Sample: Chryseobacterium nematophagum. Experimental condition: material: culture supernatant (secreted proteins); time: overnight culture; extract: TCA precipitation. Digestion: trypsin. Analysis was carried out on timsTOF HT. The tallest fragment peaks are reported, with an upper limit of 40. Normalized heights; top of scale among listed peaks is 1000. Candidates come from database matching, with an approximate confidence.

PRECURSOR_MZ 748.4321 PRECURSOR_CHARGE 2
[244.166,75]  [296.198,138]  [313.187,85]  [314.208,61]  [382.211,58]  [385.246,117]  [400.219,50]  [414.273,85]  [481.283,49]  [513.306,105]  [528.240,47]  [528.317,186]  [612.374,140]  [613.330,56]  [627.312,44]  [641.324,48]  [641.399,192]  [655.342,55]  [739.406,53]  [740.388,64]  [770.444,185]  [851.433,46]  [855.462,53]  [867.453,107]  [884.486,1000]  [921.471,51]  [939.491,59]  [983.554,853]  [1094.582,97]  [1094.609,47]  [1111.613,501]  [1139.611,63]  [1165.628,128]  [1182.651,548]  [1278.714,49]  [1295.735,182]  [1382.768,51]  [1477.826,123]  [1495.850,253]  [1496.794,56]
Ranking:
1) LSIAQVNEINGLPK, probability 99%
Modifications: none; Monoisotopic mass: 1494.8406 Da; Bonds covered: 12 of 13; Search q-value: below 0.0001; Order taken from the database: P13-K14
Explained peaks: 244.166 -> y2, 296.198 -> b3-H2O, 313.187 -> int(IAQ), 314.208 -> b3, 382.211 -> int(NGLP), 385.246 -> b4, 400.219 -> int(SIAQ), 414.273 -> y4, 513.306 -> b5, 528.317 -> y5, 612.374 -> b6, 641.399 -> y6, 770.444 -> y7, 855.462 -> b8, 867.453 -> y8-NH3, 884.486 -> y8, 983.554 -> y9, 1094.582 -> y10-NH3, 1111.613 -> y10, 1139.611 -> b11, 1165.628 -> y11-NH3, 1182.651 -> y11, 1278.714 -> y12-NH3, 1295.735 -> y12, 1382.768 -> y13, 1495.850 -> parent